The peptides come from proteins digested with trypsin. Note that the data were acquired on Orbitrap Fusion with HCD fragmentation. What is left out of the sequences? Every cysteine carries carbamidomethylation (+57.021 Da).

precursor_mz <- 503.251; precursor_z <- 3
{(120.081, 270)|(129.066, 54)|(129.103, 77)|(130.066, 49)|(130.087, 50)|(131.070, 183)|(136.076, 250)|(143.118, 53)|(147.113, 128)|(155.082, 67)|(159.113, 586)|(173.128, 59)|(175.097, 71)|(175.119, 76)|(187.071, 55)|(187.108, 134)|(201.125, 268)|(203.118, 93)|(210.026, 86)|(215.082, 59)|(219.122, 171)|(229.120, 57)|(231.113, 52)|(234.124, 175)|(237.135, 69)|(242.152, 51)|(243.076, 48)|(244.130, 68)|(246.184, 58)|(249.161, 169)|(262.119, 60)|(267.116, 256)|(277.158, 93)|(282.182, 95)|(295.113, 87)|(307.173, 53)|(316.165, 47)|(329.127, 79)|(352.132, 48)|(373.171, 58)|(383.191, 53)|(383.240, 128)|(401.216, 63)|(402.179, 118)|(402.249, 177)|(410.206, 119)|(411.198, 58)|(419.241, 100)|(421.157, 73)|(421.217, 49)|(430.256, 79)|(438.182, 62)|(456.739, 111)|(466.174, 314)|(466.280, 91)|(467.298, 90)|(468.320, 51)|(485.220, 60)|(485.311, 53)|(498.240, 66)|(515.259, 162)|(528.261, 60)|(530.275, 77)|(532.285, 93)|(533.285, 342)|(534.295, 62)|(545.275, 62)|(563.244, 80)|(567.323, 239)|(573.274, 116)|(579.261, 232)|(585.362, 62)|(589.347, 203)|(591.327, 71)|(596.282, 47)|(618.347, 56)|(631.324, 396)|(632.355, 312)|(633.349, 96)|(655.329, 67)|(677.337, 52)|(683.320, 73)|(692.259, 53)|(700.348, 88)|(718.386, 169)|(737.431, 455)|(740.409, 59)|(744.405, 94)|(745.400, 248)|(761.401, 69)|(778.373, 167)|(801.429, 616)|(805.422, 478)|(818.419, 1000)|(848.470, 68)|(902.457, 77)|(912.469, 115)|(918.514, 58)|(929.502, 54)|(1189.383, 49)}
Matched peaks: {"imm. F": 120.081, "y1-H2O": 129.103, "y1-NH3": 130.087, "y1": 147.113, "b2-CH4SO": 231.113, "y2": 246.184, "a2": 267.116, "b2": 295.113, "y5++": 316.165, "b3": 352.132, "y3": 383.240, "y7++": 401.216, "b4-CH4SO": 402.179, "a4": 438.182, "y8-NH3++": 456.739, "b4": 466.174, "y4-CH4SO": 466.280, "internal TM[+15.9949]HV": 485.220, "b5-CH4SO": 515.259, "y4": 530.275, "y5-CH4SO": 567.323, "b5": 579.261, "y5": 631.324, "y7-CH4SO": 737.431, "y6": 744.405, "y7": 801.429, "y8-NH3": 912.469, "y8": 929.502}
What it could be:
  M[+15.9949]FGNLQGLTM[+15.9949]HVK, probability 99%
Molecular formula: C65H106N18O19S2
Theoretical neutral mass: 1506.7323 Da
Observed mass: 1506.731 Da
Order not shown by the fragments: M1-F2